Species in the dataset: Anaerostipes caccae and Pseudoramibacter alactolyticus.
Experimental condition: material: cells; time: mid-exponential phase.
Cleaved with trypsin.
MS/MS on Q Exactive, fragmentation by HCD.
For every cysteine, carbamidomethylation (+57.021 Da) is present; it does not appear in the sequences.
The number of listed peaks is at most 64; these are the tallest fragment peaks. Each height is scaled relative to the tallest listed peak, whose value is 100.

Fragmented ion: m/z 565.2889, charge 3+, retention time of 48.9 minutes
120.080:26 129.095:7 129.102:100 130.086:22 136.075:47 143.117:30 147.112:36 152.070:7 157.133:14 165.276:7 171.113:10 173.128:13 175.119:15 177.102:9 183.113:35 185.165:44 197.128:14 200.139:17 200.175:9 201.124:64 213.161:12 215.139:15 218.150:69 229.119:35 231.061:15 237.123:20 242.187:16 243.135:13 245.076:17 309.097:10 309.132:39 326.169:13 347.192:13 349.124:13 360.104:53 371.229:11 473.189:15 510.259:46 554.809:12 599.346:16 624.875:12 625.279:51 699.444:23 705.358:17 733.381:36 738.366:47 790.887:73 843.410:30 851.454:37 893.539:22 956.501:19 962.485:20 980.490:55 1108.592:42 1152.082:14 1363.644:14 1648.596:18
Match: LDDELKELLDYEAK
Confidence: 99%
PTMs: none
Theoretical neutral mass: 1692.8458 Da
Bonds covered: 12 of 13
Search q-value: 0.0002
From protein: DAK1 domain protein (ANACAC_02148, B0MFP9)
Ion assignments: 129.102 y1-H2O | 130.086 y1-NH3 | 136.075 imm Y | 147.112 y1 | 200.139 y2-H2O | 201.124 a2 | 215.139 int(EL-CO) | 218.150 y2 | 229.119 b2 | 231.061 int(DD) | 242.187 int(LK) | 243.135 int(EL) | 245.076 int(DE) | 347.192 y3 | 360.104 int(DDE) | 371.229 int(ELK) | 473.189 b4 | 510.259 y4 | 625.279 y5 | 733.381 y12²⁺ | 738.366 y6 | 790.887 y13²⁺ | 843.410 b7 | 851.454 y7 | 956.501 b8 | 962.485 y8-H2O | 980.490 y8 | 1108.592 y9